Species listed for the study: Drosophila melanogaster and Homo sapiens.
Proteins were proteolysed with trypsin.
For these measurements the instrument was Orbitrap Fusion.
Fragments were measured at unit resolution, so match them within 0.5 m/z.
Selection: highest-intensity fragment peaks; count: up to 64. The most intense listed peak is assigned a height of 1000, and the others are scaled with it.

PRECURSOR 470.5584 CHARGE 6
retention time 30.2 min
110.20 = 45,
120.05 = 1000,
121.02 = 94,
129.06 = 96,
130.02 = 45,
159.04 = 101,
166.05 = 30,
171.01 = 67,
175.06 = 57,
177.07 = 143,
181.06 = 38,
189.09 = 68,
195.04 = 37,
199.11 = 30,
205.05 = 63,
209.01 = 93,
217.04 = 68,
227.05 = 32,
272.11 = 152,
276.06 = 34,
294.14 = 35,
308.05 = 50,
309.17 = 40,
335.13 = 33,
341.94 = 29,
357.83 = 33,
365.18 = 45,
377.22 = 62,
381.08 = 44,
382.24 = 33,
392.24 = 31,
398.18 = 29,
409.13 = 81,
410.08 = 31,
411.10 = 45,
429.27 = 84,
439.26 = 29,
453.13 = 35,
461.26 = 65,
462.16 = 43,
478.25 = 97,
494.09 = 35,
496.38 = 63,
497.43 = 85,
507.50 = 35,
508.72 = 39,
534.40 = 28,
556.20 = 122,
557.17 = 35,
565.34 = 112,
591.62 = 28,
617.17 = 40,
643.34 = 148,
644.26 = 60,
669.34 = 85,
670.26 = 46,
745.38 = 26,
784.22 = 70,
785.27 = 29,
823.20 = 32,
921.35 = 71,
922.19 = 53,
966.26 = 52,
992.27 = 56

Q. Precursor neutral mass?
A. Applying (m/z − 1.00728) × 6 yields 2817.307 Da.

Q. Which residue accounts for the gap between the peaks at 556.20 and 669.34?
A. With a residue mass of 113.08, leucine or isoleucine (L/I) matches the gap of 113.14.

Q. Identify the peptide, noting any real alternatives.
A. TDWGHLLEDDFGFGVHAHDLFHPR [confident]

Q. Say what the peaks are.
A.
immonium F: 120.05
immonium W: 159.04
y1: 175.06
a2: 189.09
y3^2: 205.05
b2: 217.04
y2: 272.11
y5^2: 335.13
y3: 409.13
y3 iso1: 410.08
y12^3: 478.25
y13^3: 497.43
y4: 556.20
y4 iso1: 557.17
y9^2: 565.34
b10^2: 591.62
y11^2: 643.34
y5: 669.34
y5 iso1: 670.26
y13^2: 745.38
y7: 921.35
y7 iso1: 922.19

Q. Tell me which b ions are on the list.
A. b2 and b10.